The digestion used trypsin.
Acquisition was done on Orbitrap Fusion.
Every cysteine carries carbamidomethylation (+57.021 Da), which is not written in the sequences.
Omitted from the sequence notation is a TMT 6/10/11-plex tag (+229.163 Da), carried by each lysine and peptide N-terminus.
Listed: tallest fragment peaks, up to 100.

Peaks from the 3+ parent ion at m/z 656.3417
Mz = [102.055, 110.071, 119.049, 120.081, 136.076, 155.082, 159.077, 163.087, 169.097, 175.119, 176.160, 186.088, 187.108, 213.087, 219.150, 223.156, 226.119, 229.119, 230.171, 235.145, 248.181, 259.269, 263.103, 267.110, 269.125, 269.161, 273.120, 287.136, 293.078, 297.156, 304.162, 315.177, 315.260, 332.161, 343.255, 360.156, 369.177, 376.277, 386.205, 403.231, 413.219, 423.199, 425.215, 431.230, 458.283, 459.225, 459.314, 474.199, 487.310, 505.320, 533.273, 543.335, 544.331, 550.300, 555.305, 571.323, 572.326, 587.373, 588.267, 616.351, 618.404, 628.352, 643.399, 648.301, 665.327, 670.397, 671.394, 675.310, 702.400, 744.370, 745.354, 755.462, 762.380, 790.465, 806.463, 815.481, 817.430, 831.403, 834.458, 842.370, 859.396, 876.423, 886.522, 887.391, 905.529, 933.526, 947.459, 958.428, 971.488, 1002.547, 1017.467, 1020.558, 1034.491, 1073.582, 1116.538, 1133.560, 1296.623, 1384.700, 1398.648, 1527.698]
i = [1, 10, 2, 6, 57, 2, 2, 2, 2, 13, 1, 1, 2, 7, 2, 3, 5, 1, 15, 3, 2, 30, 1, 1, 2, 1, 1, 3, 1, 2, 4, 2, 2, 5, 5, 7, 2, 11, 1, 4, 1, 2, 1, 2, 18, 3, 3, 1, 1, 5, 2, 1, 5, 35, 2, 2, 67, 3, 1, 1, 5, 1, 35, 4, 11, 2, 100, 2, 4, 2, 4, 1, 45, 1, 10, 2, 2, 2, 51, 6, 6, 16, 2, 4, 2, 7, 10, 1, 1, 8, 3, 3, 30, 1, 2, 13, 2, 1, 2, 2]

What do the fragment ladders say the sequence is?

Given a precursor m/z of 656.3417 and a charge of 3+, the neutral mass equals 1966.003 Da.

y ladder as read from the C-terminus, with water plus a proton (19.018) as the base:
y1 175.119: +156.101 = R
y2 304.162: +129.043 = E
y3 403.231: +99.069 = V
y4 550.300: +147.069 = F
y5 665.327: +115.027 = D
y6 762.380: +97.053 = P
y7 876.423: +114.043 = N
y8 947.459: +71.036 = A
y9 1034.491: +87.032 = S
y10 1133.560: +99.069 = V
y11 1296.623: +163.063 = Y
From the last y ion to the intact peptide (MH+): 670.39 = an unread stretch

b ladder, starting at 1.007 for a proton, read from the N-terminus:
b1 343.255: +342.248 = L/I with the terminal +229.16
b2 458.283: +115.028 = D
b3 572.326: +114.043 = N
b4 671.394: +99.068 = V
b5 834.458: +163.064 = Y
b6 933.526: +99.068 = V
b7 1020.558: +87.032 = S

Peptide matched to the spectrum: IDNVYVSANPDFVER, computed mass 1966.000 Da. The mass differences alone cannot distinguish L from I.

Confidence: confident, 99%
Identified fragments: b4 = 671.394 | b3 = 572.326 | immonium Y = 136.076 | b5 = 834.458 | y6 = 762.380 | a4 = 643.399 | y4 = 550.300 | y9 = 1034.491 | b2 = 458.283 | y7 = 876.423 | whole tag = 230.171 | y10 = 1133.560 | y1 = 175.119 | y5 = 665.327 | y8 = 947.459 | a5 = 806.463 | b7-18 = 1002.547 | int PDF = 360.156 | b6 = 933.526 | int PD = 213.087 | immonium F = 120.081 | y7-17 = 859.396 | a3 = 544.331 | b1 = 343.255 | y2 = 304.162 | y5-17 = 648.301 | y6-17 = 745.354 | y3 = 403.231 | b7 = 1020.558 | int PDFV = 459.225 | y9-17 = 1017.467 | y2-17 = 287.136 | a1 = 315.260 | y11 = 1296.623 | a6 = 905.529 | int VS-18 = 169.097 | int SA = 159.077 | y10-17 = 1116.538 | y6-18 = 744.370 | y4-17 = 533.273 | b5-17 = 817.430 | int VS = 187.108 | y3-17 = 386.205 | int NPDF = 474.199 | int PDFVE = 588.267 | b8-18 = 1073.582 | int SAN = 273.120 | int AN = 186.088 | int VE = 229.119 | immonium E = 102.055 | int DF = 263.103